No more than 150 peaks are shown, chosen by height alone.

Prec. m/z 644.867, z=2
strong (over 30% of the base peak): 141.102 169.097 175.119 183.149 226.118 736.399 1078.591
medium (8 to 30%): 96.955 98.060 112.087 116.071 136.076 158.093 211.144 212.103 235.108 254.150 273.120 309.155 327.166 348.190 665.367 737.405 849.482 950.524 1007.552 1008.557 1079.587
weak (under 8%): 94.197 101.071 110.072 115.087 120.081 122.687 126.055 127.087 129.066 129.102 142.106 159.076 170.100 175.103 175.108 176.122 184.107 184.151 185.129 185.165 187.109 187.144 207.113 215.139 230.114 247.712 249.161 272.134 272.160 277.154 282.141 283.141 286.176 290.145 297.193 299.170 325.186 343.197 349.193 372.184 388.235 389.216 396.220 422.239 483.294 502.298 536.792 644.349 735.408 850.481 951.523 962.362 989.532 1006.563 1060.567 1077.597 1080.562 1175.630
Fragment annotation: 101.071 = int AG-CO, 112.087 = Imm-R-NH3, 129.066 = int AG, 136.076 = Imm-Y, 141.102 = int PA-CO, 142.106 = int PA-CO 13C, 158.093 = y1-NH3, 159.076 = int GT, 169.097 = int PA, 170.100 = int PA 13C, 175.119 = y1, 176.122 = y1 13C, 183.149 = a2, 184.151 = a2 13C, 185.129 = int IA, 187.144 = int TI-CO, 207.113 = int AY-CO, 211.144 = b2, 212.103 = int AGT-H2O, 215.139 = int TI, 226.118 = int PAG, 230.114 = int AGT, 235.108 = int AY, 249.161 = int YL-CO, 254.150 = int GTI-H2O, 272.134 = y2-H2O, 272.160 = int GTI, 273.120 = y2-NH3, 277.154 = int YL, 286.176 = int TIA, 290.145 = y2, 327.166 = int PAGT, 343.197 = int AGTI, 348.190 = int IAY, 349.193 = int IAY 13C, 372.184 = y3-NH3, 389.216 = y3, 422.239 = b5-H2O, 502.298 = y4, 665.367 = y5, 736.399 = y6, 737.405 = y6 13C, 849.482 = y7, 850.481 = y7 13C, 950.524 = y8, 951.523 = y8 13C, 989.532 = y9-H2O, 1007.552 = y9, 1008.557 = y9 13C, 1078.591 = y10, 1079.587 = y10 13C
Leading candidate: LPAGTIAYLVN[Deamidated]R [near certain]
Modifications: deamidation on N11; Theoretical neutral mass: 1287.7187 Da; Share of listed intensity explained: 80%; Bonds covered: 10 of 11; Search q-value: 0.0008; Neutral mass: 1287.719 Da; Order not shown by the fragments: L1-P2

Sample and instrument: The proteins had been digested by trypsin. The method of fragmentation was HCD.